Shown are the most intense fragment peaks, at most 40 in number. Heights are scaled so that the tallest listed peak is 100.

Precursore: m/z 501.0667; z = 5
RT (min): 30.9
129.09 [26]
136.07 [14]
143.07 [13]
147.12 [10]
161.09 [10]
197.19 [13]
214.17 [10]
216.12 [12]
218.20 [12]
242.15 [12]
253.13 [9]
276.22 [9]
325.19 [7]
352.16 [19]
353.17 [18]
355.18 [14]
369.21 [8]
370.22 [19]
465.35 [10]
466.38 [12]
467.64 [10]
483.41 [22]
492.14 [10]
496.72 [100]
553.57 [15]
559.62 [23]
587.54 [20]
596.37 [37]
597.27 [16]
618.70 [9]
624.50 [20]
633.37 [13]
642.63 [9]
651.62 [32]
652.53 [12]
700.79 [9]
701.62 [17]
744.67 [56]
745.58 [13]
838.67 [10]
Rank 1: QLGAISQQGMSVQLRVPHSEHAK
Probability correct: 0.99
Also possible: none in contention
Cleavages seen: 11 of 22 | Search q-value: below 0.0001 | From protein: Nuclear receptor corepressor 2 (Ncor2, Q9WU42) | Protein positions: 1126-1148 | Organism: Mus musculus | Measured neutral mass: 2500.297 Da
Peak assignments:
* 496.72 = y13 3+
* 744.67 = y13 2+
* 651.62 = y11 2+
* 129.09 = y1-H2O
* 559.62 = y15 3+
* 483.41 = b5
* 587.54 = y10 2+
* 352.16 = b4-H2O
* 370.22 = b4
* 355.18 = y3
* 218.20 = y2
* 242.15 = b2
* 147.12 = y1
* 838.67 = y15 2+
* 465.35 = b5-H2O
* 214.17 = a2
* 700.79 = y12 2+

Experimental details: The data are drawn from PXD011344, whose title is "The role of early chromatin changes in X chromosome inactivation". The sample was taken from Mus musculus. Experimental condition: strain: TX1072 female embryonic stem cell line or derived clone; material: embryonic stem cell nuclear extract; extract: anti-FLAG immunoprecipitation, on-bead digest. The proteins underwent trypsin digestion. The spectra come from Orbitrap Fusion, and fragmentation was by HCD. Fragment tolerance: 0.5 m/z.